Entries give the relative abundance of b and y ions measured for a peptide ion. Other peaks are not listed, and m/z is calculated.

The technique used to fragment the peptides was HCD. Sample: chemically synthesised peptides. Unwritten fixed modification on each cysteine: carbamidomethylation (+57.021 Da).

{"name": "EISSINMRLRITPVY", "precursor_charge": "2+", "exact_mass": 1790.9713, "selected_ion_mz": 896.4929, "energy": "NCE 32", "data": [[182.081, 19.0, "y1"], [243.134, 44.8, "b2"], [281.150, 17.2, "y2"], [330.166, 15.5, "b3"], [378.202, 100.0, "y3"], [417.198, 19.0, "b4"], [574.834, 10.3, "y9^2"], [592.334, 10.3, "y5"], [600.830, 44.8, "b10^2"], [631.856, 8.6, "y10^2"], [657.372, 6.9, "b11^2"], [688.398, 8.6, "y11^2"], [707.895, 25.9, "b12^2"], [731.914, 10.3, "y12^2"], [748.435, 20.7, "y6"], [756.422, 3.4, "b13^2"], [805.956, 46.6, "b14^2"], [831.972, 86.2, "y14^2"], [861.519, 22.4, "y7"], [931.467, 12.1, "b8"], [1262.704, 3.4, "y10"]]}

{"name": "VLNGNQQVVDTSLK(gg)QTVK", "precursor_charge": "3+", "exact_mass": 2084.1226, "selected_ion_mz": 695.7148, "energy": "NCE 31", "data": [[147.113, 32.0, "y1"], [213.160, 78.0, "b2"], [246.181, 13.0, "y2"], [327.203, 15.0, "b3"], [347.229, 20.0, "y3"], [359.216, 3.0, "y5^2"], [384.224, 4.0, "b4"], [415.758, 9.0, "y6^2"], [459.274, 11.0, "y7^2"], [475.287, 38.0, "y4"], [498.267, 8.0, "b5"], [509.798, 12.0, "y8^2"], [567.312, 11.0, "y9^2"], [616.846, 16.0, "y10^2"], [626.326, 18.0, "b6"], [666.380, 8.0, "y11^2"], [717.425, 64.0, "y5"], [730.409, 6.0, "y12^2"], [754.384, 31.0, "b7"], [794.439, 6.0, "y13^2"], [830.509, 34.0, "y6"], [851.460, 7.0, "y14^2"], [853.453, 18.0, "b8"], [879.971, 20.0, "y15^2"], [917.541, 54.0, "y7"], [936.992, 32.0, "y16^2"], [952.521, 5.0, "b9"], [993.534, 10.0, "y17^2"], [1018.589, 54.0, "y8"], [1133.616, 100.0, "y9"], [1232.684, 99.0, "y10"], [1331.753, 36.0, "y11"], [1459.812, 13.0, "y12"]]}

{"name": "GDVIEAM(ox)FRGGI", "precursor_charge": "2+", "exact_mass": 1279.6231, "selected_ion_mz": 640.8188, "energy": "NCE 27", "data": [[132.102, 3.0, "y1"], [173.056, 2.0, "b2"], [246.145, 3.0, "y3"], [272.124, 61.0, "b3"], [384.197, 2.0, "y7^2"], [385.208, 14.0, "b4"], [402.246, 7.0, "y4"], [448.718, 2.0, "y8^2"], [505.260, 20.0, "y9^2"], [514.251, 7.0, "b5"], [549.314, 16.0, "y5"], [554.795, 4.0, "y10^2"], [585.288, 4.0, "b6"], [696.350, 20.0, "y6"], [732.323, 2.0, "b7"], [767.387, 60.0, "y7"], [896.429, 100.0, "y8"], [1009.514, 28.0, "y9"], [1035.493, 6.0, "b9"], [1108.582, 1.0, "y10"], [1149.536, 2.0, "b11"]]}

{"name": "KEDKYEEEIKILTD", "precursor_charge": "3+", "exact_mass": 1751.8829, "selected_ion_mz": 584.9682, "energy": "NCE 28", "data": [[134.045, 41.0, "y1"], [235.092, 100.0, "y2"], [258.145, 3.0, "b2"], [332.669, 2.0, "b5^2"], [348.177, 10.0, "y3"], [373.172, 7.0, "b3"], [397.190, 12.0, "b6^2"], [461.261, 5.0, "y4"], [461.711, 11.0, "b7^2"], [501.267, 11.0, "b4"], [526.233, 18.0, "b8^2"], [582.775, 13.0, "b9^2"], [589.356, 25.0, "y5"], [626.819, 2.0, "y10^2"], [646.822, 24.0, "b10^2"], [664.330, 4.0, "b5"], [690.866, 3.0, "y11^2"], [702.440, 21.0, "y6"], [703.364, 35.0, "b11^2"], [748.380, 12.0, "y12^2"], [759.906, 43.0, "b12^2"], [793.373, 5.0, "b6"], [810.430, 20.0, "b13^2"], [812.901, 31.0, "y13^2"], [831.482, 12.0, "y7"], [922.415, 2.0, "b7"], [960.525, 8.0, "y8"], [1051.458, 4.0, "b8"], [1089.567, 2.0, "y9"], [1164.542, 9.0, "b9"]]}

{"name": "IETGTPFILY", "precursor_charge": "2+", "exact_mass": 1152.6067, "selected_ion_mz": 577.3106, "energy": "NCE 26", "data": [[182.081, 84.0, "y1"], [243.134, 14.0, "b2"], [295.165, 86.0, "y2"], [408.249, 6.0, "y3"], [502.251, 17.0, "b5"], [652.370, 23.0, "y5"], [746.372, 59.0, "b7"], [859.456, 100.0, "b8"], [911.487, 6.0, "y8"], [972.540, 17.0, "b9"]]}

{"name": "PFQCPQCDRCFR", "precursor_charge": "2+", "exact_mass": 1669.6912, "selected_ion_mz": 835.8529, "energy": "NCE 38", "data": [[175.119, 61.2, "y1"], [245.128, 85.0, "b2"], [322.187, 20.0, "y2"], [373.187, 100.0, "b3"], [482.218, 43.8, "y3"], [533.218, 38.7, "b4"], [569.748, 41.3, "y8^2"], [638.319, 47.5, "y4"], [649.763, 13.7, "y9^2"], [713.792, 22.5, "y10^2"], [787.326, 41.3, "y11^2"], [1033.387, 10.0, "b8"]]}

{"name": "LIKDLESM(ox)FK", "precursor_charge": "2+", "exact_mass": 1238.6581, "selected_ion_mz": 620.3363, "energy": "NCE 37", "data": [[147.113, 31.7, "y1"], [227.175, 19.0, "b2"], [294.181, 46.0, "y2"], [355.270, 1.6, "b3"], [441.217, 22.2, "y3"], [470.297, 19.0, "b4"], [507.252, 58.7, "y8^2"], [528.249, 52.4, "y4"], [563.794, 7.9, "y9^2"], [583.381, 1.6, "b5"], [657.291, 36.5, "y5"], [770.375, 49.2, "y6"], [885.402, 100.0, "y7"], [946.491, 1.6, "b8"], [1013.497, 58.7, "y8"], [1126.581, 3.2, "y9"]]}

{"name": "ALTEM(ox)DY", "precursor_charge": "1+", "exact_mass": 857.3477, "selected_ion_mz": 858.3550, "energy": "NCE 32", "data": [[182.081, 8.0, "y1"], [185.128, 30.0, "b2"], [286.176, 27.0, "b3"], [297.108, 33.0, "y2"], [415.219, 18.0, "b4"], [444.144, 100.0, "y3"], [562.254, 7.0, "b5"], [573.186, 8.0, "y4"], [674.234, 11.0, "y5"], [677.281, 10.0, "b6"], [787.318, 3.0, "y6"]]}

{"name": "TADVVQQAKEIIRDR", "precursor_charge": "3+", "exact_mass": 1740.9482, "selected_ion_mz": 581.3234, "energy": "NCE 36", "data": [[173.092, 41.0, "b2"], [175.119, 49.0, "y1"], [288.119, 67.0, "b3"], [290.146, 4.0, "y2"], [336.711, 3.0, "y5^2"], [387.187, 13.0, "b4"], [401.233, 2.0, "y6^2"], [446.247, 1.0, "y3"], [465.280, 6.0, "y7^2"], [486.256, 1.0, "b5"], [500.799, 14.0, "y8^2"], [559.331, 2.0, "y4"], [564.828, 23.0, "y9^2"], [628.857, 56.0, "y10^2"], [672.415, 4.0, "y5"], [678.391, 91.0, "y11^2"], [727.926, 45.0, "y12^2"], [784.426, 6.0, "b14^2"], [785.439, 100.0, "y13^2"], [801.458, 2.0, "y6"], [820.958, 19.0, "y14^2"], [929.553, 2.0, "y7"], [1000.590, 2.0, "y8"], [1128.648, 1.0, "y9"]]}

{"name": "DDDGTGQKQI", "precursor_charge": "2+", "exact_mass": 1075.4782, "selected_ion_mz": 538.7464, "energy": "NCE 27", "data": [[132.102, 75.0, "y1"], [231.061, 100.0, "b2"], [260.160, 50.0, "y2"], [346.088, 62.5, "b3"], [388.255, 37.5, "y3"], [403.110, 25.0, "b4"], [473.199, 87.5, "b9^2"], [504.157, 37.5, "b5"], [573.336, 87.5, "y5"], [674.383, 37.5, "y6"], [689.237, 37.5, "b7"], [731.405, 37.5, "y7"], [817.332, 50.0, "b8"], [846.432, 50.0, "y8"], [945.391, 100.0, "b9"]]}

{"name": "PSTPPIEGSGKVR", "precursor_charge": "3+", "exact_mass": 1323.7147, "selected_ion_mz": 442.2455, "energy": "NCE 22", "data": [[185.092, 11.0, "b2"], [273.672, 2.0, "y5^2"], [286.140, 6.0, "b3"], [302.182, 9.0, "y6^2"], [366.704, 6.0, "y7^2"], [383.193, 2.0, "b4"], [459.304, 4.0, "y4"], [471.772, 14.0, "y9^2"], [480.245, 7.0, "b5"], [520.298, 100.0, "y10^2"], [546.336, 4.0, "y5"], [570.822, 46.0, "y11^2"], [575.809, 2.0, "b12^2"], [593.329, 9.0, "b6"], [603.357, 17.0, "y6"], [614.338, 34.0, "y12^2"], [722.372, 4.0, "b7"], [732.400, 12.0, "y7"], [942.537, 4.0, "y9"]]}

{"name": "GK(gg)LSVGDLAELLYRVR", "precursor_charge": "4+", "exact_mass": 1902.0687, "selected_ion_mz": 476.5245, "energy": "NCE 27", "data": [[175.119, 3.0, "y1"], [250.645, 3.0, "b4^2"], [300.167, 7.0, "b2"], [353.722, 2.0, "y5^2"], [378.233, 4.0, "y9^3"], [386.203, 2.0, "b7^2"], [410.264, 8.0, "y6^2"], [413.251, 8.0, "b3"], [468.605, 1.0, "y12^3"], [474.785, 31.0, "y7^2"], [500.283, 12.0, "b4"], [510.303, 88.0, "y8^2"], [566.846, 33.0, "y9^2"], [599.351, 8.0, "b5"], [624.359, 27.0, "y10^2"], [652.870, 100.0, "y11^2"], [656.373, 3.0, "b6"], [702.404, 20.0, "y12^2"], [737.401, 2.0, "b13^2"], [745.920, 11.0, "y13^2"], [771.400, 15.0, "b7"], [802.462, 2.0, "y14^2"], [884.484, 2.0, "b8"]]}